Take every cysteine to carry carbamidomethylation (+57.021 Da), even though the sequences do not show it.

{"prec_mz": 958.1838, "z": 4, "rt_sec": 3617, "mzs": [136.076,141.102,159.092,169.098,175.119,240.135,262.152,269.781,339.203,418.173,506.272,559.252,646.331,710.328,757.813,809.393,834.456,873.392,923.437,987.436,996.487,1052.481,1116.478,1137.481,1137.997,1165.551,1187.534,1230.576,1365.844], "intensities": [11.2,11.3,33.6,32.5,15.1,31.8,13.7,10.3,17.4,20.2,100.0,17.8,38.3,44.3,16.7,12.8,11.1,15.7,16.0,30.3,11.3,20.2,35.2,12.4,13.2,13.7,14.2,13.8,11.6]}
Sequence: GSDWLGDQDAIHYM(+15.99)TEQAPAAVVELENYGM(+15.99)PFSR
Chance of being right: 90%
PTMs: oxidation on M14 and oxidation on M30; Molecular formula: C167H245N43O57S2; Precursor mass error: +0.7 ppm; Source protein: Succinate dehydrogenase [ubiquinone] flavoprotein subunit, mitochondrial (SDHA, P31040); Species: Homo sapiens
Matched peaks: 136.076 imm Y, 141.102 int. AP-CO, 159.092 imm W, 169.098 int. AP, 175.119 y1, 240.135 int. APA, 262.152 y2, 339.203 int. PAAV, 506.272 y4, 559.252 b5, 646.331 y6-CH4SO, 710.328 y6, 809.393 y7-CH4SO, 873.392 y7, 923.437 y8-CH4SO, 987.436 y8, 1052.481 y9-CH4SO, 1116.478 y9

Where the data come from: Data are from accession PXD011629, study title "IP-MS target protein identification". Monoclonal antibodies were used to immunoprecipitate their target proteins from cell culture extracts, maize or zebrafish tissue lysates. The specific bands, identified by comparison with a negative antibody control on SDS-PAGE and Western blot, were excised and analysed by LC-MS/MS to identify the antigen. Antibody cross-linked to CNBr-activated Sepharose 4B, pull-down from membrane or nuclear extracts; target band excised from Coomassie-stained SDS-PAGE, in-gel digested; LC-MS/MS on Q Exactive or LTQ Orbitrap Velos. Conditions of this sample: material: SDS-PAGE gel band of immunoprecipitate; treatment: immunoprecipitation with monoclonal antibody; extract: antibody pull-down, in-gel digest. The proteins were cleaved with trypsin. Ion dissociation was performed by HCD.